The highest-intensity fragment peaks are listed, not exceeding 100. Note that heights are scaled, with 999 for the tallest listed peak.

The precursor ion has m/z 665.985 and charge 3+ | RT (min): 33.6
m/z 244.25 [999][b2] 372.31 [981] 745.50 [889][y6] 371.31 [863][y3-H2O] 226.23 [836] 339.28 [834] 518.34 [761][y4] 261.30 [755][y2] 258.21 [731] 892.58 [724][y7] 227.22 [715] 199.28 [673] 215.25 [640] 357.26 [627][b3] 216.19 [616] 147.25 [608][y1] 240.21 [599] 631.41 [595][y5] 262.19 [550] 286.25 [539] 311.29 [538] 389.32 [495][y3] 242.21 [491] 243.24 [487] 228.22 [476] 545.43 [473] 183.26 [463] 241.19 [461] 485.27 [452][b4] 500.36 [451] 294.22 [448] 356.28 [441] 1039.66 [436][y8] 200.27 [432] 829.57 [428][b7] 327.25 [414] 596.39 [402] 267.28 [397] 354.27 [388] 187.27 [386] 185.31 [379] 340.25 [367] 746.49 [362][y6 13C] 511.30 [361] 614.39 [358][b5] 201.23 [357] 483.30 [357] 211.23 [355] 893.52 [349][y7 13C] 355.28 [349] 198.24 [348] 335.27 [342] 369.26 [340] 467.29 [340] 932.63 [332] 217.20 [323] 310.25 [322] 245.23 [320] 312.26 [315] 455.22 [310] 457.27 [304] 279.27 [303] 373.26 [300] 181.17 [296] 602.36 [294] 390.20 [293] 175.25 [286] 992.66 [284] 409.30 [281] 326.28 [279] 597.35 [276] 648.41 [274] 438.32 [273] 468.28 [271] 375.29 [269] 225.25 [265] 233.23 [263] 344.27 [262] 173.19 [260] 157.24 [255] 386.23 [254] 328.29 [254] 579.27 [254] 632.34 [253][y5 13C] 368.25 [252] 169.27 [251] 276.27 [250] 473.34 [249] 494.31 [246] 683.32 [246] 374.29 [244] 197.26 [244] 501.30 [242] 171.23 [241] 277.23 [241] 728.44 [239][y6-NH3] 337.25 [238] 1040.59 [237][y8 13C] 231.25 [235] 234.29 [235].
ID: ENLQEQSQFFNLEQNK
Confidence: 99%
Formula: C86H130N24O31 | Share of listed intensity explained: 26% | Measured neutral mass: 1994.933 Da

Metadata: Taxonomy: Apis mellifera. Experimental condition: material: hemocytes; extract: cell-surface tryptic shaving peptides. Protease used: trypsin. Fragment spectra were generated by HCD and measured on Orbitrap Exploris 240. The fragment scans are low resolution (about ±0.5 m/z).